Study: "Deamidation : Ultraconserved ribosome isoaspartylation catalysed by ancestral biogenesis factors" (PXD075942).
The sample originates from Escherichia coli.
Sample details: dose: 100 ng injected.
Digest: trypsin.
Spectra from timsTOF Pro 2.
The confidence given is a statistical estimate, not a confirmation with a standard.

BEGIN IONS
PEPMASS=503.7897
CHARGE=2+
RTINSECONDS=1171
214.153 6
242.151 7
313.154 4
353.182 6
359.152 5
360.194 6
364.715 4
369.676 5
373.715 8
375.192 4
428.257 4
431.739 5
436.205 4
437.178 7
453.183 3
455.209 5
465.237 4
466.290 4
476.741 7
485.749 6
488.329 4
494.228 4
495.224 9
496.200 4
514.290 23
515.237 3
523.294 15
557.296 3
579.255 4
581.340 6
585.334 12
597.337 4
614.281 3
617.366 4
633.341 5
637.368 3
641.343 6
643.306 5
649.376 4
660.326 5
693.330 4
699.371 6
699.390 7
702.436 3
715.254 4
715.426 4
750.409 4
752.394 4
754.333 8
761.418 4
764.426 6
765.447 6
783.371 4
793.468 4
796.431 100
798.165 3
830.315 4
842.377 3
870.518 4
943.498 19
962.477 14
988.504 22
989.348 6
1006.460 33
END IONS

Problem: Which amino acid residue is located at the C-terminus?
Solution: Arginine, written R.

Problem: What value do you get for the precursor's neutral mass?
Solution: Using (m/z − 1.00728) × 2, the mass is 1005.565 Da.

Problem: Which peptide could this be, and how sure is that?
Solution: PIPNLPEAR (95%)

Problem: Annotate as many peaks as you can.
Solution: 375.192 = y(3); 585.334 = y(5); 699.371 = y(6); 796.431 = y(7); 761.418 = b(7)

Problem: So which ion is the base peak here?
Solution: m/z: 796.431 | Ion: y(7) | Description: the last 7 residues (PNLPEAR), charge 1+

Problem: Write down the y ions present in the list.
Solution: y3, y5, y6 and y7.

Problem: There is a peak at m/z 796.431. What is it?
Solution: That's y(7) at m/z 796.431, in other words the last 7 residues (PNLPEAR), charge 1+.